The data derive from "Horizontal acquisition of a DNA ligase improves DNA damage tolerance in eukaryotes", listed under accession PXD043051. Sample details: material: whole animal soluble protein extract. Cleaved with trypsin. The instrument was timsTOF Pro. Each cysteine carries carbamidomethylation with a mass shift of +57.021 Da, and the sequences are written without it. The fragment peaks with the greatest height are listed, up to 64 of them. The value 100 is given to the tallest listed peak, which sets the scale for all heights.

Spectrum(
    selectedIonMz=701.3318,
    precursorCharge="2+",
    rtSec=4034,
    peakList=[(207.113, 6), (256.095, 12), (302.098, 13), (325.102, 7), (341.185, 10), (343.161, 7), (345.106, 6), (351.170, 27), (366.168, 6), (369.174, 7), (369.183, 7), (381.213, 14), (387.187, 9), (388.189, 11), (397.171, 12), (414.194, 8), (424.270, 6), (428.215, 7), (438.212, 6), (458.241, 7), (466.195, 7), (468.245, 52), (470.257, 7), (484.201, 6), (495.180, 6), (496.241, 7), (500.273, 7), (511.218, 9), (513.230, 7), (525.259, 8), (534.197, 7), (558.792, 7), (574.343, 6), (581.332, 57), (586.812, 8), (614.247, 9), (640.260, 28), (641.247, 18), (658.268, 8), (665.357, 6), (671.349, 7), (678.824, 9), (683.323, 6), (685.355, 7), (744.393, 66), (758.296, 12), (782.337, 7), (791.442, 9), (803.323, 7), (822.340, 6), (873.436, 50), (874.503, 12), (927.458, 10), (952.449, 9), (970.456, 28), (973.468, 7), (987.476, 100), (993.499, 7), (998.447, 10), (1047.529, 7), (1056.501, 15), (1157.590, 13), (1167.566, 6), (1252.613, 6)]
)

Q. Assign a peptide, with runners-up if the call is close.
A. EDGLNEYLSSFK - 0.99

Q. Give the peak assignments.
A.
| m/z | ion |
|---|---|
| 381.21 | y3 |
| 468.25 | y4 |
| 581.33 | y5 |
| 744.39 | y6 |
| 873.44 | y7 |
| 987.48 | y8 |
| 1157.59 | y10 |
| 302.10 | b3 |
| 658.27 | b6 |
| 428.22 | y7-H2O(2+) |
| 970.46 | y8-NH3 |
| 397.17 | b4-H2O |
| 511.22 | b5-H2O |
| 640.26 | b6-H2O |
| 641.25 | b6-NH3 |
| 803.32 | b7-H2O |

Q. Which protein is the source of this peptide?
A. Uncharacterized protein (EDS130_LOCUS11698, A0A814CD65, Adineta ricciae), residues 1255 to 1266 (other genes whose proteins hold it: 5).

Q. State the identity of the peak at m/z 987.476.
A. m/z 987.476 is assigned as y8, that is, the last 8 residues (NEYLSSFK), charge 1+.